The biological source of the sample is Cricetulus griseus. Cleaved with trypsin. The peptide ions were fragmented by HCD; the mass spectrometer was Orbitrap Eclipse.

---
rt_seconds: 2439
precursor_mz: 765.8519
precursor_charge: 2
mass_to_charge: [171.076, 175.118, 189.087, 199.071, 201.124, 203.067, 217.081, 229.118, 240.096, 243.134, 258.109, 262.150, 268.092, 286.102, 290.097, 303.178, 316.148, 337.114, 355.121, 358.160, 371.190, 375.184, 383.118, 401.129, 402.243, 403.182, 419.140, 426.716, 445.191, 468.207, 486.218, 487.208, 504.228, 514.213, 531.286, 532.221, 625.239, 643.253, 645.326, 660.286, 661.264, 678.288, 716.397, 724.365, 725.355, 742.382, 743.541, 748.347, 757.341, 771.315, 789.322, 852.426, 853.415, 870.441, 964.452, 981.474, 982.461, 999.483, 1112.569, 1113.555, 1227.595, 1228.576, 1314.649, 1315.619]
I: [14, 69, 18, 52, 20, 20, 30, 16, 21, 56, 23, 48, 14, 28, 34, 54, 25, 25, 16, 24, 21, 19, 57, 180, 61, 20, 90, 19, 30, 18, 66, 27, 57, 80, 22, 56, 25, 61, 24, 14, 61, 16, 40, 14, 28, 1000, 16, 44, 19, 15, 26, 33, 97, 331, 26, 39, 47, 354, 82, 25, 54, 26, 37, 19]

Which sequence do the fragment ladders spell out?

The precursor, m/z 765.8519 with charge state 2+, has neutral mass 1529.689 Da.

From a start of water plus a proton (19.018), the y ions read from the C-terminal end:
y1 175.118: +156.100 = R
y2 303.178: +128.060 = Q
y3 402.243: +99.065 = V
y4 531.286: +129.043 = E
y5 645.326: +114.040 = N
y6 742.382: +97.056 = P
y7 870.441: +128.059 = Q
y8 999.483: +129.042 = E
y9 1112.569: +113.086 = L/I
y10 1227.595: +115.026 = D
The last y ion falls 303.10 short of MH+, which corresponds to a stretch of undetermined residues

b ions, from the N-terminus, starting at a proton (1.007):
b2 217.081: +216.074 = maybe D + T, or E + S; order not shown
b4 419.140: +202.059 = maybe A + M, or D + S; order not shown
b5 532.221: +113.081 = L/I
b6 661.264: +129.043 = E
b7 789.322: +128.058 = Q

Joining the ladders at b 217.081 and y 1227.595: 87.03 = S

Together the steps give <gap 216.074>SDLEQPNEVQR, with each open stretch written as its mass. L is written for L/I.

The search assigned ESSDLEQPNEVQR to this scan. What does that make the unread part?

- ES: calculated 216.075, observed 216.074
Its calculated mass is 1529.696 Da, and the precursor gives 1529.689.

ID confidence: firm
Peak assignments:
175.12 y1
303.18 y2
402.24 y3
531.29 y4
645.33 y5
742.38 y6
870.44 y7
999.48 y8
1112.57 y9
1227.60 y10
217.08 b2
419.14 b4
532.22 b5
661.26 b6
789.32 b7
724.37 y6-18
725.36 y6-17
852.43 y7-18
853.42 y7-17
426.72 y7-18^2
981.47 y8-18
982.46 y8-17
199.07 b2-18
286.10 b3-18
401.13 b4-18
514.21 b5-18
643.25 b6-18
771.32 b7-18
189.09 a2
504.23 a5
757.34 parent-17^2
201.12 DL-28 internal
203.07 SD internal
229.12 DL internal
240.10 EQ-18 internal
243.13 LE internal
258.11 EQ internal
290.10 SSD internal
316.15 SDL internal
358.16 DLE internal
371.19 LEQ internal
403.18 SSDL internal
445.19 SDLE internal
486.22 DLEQ internal